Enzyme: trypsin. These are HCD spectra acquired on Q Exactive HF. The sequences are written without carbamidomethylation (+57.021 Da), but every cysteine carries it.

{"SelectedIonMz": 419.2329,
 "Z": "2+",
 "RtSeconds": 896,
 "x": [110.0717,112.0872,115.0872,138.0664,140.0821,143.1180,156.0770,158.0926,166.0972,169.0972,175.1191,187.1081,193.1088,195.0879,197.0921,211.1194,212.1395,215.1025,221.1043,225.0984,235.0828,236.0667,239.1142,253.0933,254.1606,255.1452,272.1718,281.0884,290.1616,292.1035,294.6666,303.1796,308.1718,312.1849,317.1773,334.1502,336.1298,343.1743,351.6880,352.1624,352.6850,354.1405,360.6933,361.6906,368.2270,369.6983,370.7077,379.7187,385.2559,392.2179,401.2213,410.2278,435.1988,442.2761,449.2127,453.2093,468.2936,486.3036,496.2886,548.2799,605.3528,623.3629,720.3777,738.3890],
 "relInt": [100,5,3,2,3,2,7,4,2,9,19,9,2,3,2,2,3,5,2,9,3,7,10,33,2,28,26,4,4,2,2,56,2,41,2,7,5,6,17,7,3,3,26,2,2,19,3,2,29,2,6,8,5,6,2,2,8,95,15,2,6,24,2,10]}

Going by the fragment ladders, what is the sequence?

Given a precursor m/z of 419.2329 and a charge of 2+, the neutral mass equals 836.451 Da.

y series, reading in from the C-terminus, initial value water plus a proton (19.018):
y1 175.1191: +156.1013 = R
y2 272.1718: +97.0527 = P
y3 385.2559: +113.0841 = L/I
y4 486.3036: +101.0477 = T
y5 623.3629: +137.0593 = H
y6 738.3890: +115.0261 = D
From the end of the y ladder to the whole peptide (MH+): 99.07 = V

b ions in order from the N-terminus, measured from a proton (1.007):
b2 215.1025: +214.0952 = perhaps D + V (order unknown)
b3 352.1624: +137.0599 = H
b4 453.2093: +101.0469 = T
Interval from the last b ion to the full peptide (MH+ less H2O): 366.24 = a gap (residues unknown)

The assignment is VDHTLPR, and calculation gives its mass as 836.450 Da. The mass differences alone cannot distinguish L from I.

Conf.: secure
Annotated peaks: y1+ +R = 175.1191, y2+ +P = 272.1718, y3+ +L = 385.2559, y4+ +T = 486.3036, y5+ +H = 623.3629, y5++ = 312.1849, y6+ +D = 738.3890, y6++ = 369.6983, b2+ +VD = 215.1025, b3+ +H = 352.1624, b4+ +T = 453.2093, y1-NH3+ = 158.0926, y2-H2O+ = 254.1606, y2-NH3+ = 255.1452, y3-NH3+ = 368.2270, y4-H2O+ = 468.2936, y5-H2O+ = 605.3528, y5-H2O++ = 303.1796, y6-H2O+ = 720.3777, y6-H2O++ = 360.6933, b2-H2O+ = 197.0921, b3-H2O+ = 334.1502, b4-H2O+ = 435.1988, b5-H2O+ = 548.2799, a2+ = 187.1081, prec-H2O++ = 410.2278, int HT-CO = 211.1194, int HT-H2O = 221.1043, int DH-CO = 225.0984, int HT = 239.1142, int DH = 253.0933, int DHT-H2O = 336.1298, int DHT = 354.1405, immonium H = 110.0717, immonium R-NH3 = 112.0872